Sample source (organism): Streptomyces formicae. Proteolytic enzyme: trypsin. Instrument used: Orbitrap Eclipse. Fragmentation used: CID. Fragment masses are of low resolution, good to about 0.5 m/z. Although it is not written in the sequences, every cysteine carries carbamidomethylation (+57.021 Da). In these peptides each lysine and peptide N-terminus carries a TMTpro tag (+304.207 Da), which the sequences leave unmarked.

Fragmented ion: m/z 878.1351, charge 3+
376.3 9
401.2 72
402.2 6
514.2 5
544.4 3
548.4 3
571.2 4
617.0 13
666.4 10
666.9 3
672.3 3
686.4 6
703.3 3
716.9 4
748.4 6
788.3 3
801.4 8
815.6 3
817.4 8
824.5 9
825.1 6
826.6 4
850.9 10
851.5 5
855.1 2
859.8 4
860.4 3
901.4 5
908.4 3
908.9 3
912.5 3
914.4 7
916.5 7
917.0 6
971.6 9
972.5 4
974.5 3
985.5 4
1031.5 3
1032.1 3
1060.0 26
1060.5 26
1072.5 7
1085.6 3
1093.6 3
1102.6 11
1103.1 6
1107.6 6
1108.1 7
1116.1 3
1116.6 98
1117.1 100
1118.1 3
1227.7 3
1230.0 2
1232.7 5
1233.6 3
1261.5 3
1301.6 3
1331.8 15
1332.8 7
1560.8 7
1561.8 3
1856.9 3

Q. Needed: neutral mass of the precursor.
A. Evaluating 3 × (m/z − 1.00728) gives 2631.383 Da.

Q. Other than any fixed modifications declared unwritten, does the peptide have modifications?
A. No modifications to list.

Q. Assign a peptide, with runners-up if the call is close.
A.
1. APALNSINFVTQSALDDGLPER 0.99

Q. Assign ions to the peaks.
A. {"b19^2+": 1117.1, "y3": 401.2, "b18^2+": 1060.0, "b10": 1331.8, "b9^2+": 617.0, "b10^2+": 666.4, "b14-H2O^2+": 850.9, "b7": 971.6, "b1": 376.3, "b13^2+": 824.5, "y7": 801.4, "y8": 914.4, "b15^2+": 916.5, "b12": 1560.8, "y10": 1072.5, "b10 iso1": 1332.8, "y3 iso1": 402.2, "y6": 686.4, "b19-H2O^2+": 1107.6, "b9": 1232.7, "y4": 514.2, "y5": 571.2, "y9": 985.5, "b7 iso1": 972.5, "b11^2+": 716.9, "b12 iso1": 1561.8, "b8": 1085.6, "y12": 1301.6, "b17^2+": 1031.5, "b13-H2O^2+": 815.6, "b3": 544.4, "b9 iso1": 1233.6}